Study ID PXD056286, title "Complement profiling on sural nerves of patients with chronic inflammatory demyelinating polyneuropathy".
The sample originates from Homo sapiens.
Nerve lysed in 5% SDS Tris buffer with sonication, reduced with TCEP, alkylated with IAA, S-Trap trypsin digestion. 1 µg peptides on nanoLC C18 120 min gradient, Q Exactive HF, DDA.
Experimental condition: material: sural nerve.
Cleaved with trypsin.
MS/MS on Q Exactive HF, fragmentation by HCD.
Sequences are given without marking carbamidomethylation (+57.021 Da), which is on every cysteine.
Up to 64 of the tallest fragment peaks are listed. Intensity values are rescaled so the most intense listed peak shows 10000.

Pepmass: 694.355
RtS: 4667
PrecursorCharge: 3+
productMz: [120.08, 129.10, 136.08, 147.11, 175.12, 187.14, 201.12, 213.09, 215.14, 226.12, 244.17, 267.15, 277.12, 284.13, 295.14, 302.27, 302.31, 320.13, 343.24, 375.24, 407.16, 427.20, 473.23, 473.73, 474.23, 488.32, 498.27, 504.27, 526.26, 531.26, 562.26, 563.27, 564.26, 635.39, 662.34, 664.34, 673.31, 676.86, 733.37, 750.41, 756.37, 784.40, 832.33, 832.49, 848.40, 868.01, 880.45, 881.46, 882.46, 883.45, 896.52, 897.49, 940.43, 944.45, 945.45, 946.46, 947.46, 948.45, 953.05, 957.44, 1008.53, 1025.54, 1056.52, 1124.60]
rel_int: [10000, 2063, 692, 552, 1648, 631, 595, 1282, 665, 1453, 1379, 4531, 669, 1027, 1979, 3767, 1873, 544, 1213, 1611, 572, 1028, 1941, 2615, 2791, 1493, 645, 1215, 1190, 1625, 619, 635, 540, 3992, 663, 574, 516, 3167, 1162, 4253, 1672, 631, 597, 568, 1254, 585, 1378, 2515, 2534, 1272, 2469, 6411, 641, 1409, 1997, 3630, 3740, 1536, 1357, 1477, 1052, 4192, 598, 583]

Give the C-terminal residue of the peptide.
R, that is, arginine.

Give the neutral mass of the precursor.
2080.043 Da. Working: subtract the proton mass 1.00728 from the m/z, then multiply by 3.

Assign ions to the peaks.
y1 at 175.12; y3 at 375.24; y4 at 488.32; y5 at 635.39; y6 at 750.41; y7 at 897.49; y8 at 1025.54; y9 at 1124.60; b2 at 215.14; b5 at 531.26; b7 at 756.37; b9 at 957.44; b10 at 1056.52; y6-NH3 at 733.37; y7-NH3 at 880.45; y8-NH3 at 1008.53; y8-H2O^2 at 504.27; b9-NH3 at 940.43; a2 at 187.14; a3 at 244.17; int(TV) at 201.12; int(PQ) at 226.12; int(PQSN) at 427.20; Imm-F at 120.08

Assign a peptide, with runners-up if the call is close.
LTGVCPQSNVQFDFLTVR
Probability correct: 99%
Other possibilities: none found

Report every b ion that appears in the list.
b2, b5, b7, b9 and b10.